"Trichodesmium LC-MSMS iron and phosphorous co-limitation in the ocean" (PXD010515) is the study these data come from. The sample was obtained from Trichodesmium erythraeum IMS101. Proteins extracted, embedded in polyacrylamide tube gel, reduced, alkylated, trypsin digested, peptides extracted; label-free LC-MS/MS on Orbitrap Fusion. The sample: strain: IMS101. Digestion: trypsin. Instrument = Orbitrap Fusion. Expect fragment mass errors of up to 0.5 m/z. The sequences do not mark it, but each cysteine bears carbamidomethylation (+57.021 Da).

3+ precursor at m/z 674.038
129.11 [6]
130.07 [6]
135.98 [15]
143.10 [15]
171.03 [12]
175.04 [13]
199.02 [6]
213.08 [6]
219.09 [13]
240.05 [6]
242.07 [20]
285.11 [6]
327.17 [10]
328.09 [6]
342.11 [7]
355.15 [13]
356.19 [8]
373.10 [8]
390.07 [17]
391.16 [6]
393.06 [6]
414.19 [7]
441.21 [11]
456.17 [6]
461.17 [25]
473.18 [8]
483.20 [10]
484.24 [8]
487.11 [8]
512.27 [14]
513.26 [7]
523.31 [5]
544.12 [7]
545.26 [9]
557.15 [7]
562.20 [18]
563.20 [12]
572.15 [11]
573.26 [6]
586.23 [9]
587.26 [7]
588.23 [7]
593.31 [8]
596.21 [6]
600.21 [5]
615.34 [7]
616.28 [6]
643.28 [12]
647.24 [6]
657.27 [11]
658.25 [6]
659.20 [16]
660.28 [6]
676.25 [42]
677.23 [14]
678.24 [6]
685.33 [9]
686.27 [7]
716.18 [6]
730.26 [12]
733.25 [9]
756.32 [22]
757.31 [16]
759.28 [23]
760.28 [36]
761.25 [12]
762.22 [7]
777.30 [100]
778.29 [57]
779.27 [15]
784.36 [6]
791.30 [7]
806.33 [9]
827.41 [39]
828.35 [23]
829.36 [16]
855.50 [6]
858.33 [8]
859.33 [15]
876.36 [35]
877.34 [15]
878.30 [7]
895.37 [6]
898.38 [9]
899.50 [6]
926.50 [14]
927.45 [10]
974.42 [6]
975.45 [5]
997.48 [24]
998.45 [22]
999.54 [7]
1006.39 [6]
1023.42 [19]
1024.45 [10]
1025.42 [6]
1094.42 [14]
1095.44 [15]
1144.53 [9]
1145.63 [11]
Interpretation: AVAIMKAAAVAFVTNTASQR [99%]
Chemical formula: C88H150N26O26S
Theoretical neutral mass: 2019.0935 Da
Explained intensity: 56%
Measured neutral mass: 2019.092 Da
Stretches of unproven order: A1-V2, M5-A7, S18-Q19
Fragment assignments:
y7	777.30
y7 13C	778.29
y6	676.25
b9	827.41
y7-NH3	760.28
y8	876.36
y4	461.17
b11	997.48
b9 13C	828.35
b8	756.32
b3	242.07
y9	1023.42
y5	562.20
y3	390.07
y6-NH3 or y13-H2O++	659.20
y8 13C	877.34
y8-NH3 or b18++	859.33
y6 13C	677.23
b10	926.50
y9++ or y15+++	512.27
y10	1094.42
y1	175.04
b4	355.15
y7-NH3 13C	761.25
b2	171.03
y9 13C	1024.45
b10 13C	927.45
a4	327.17
b7	685.33
b12	1144.53
y3-NH3	373.10
y8-H2O	858.33
b9++	414.19
y9-NH3	1006.39
y2-H2O	285.11
y3 13C	391.16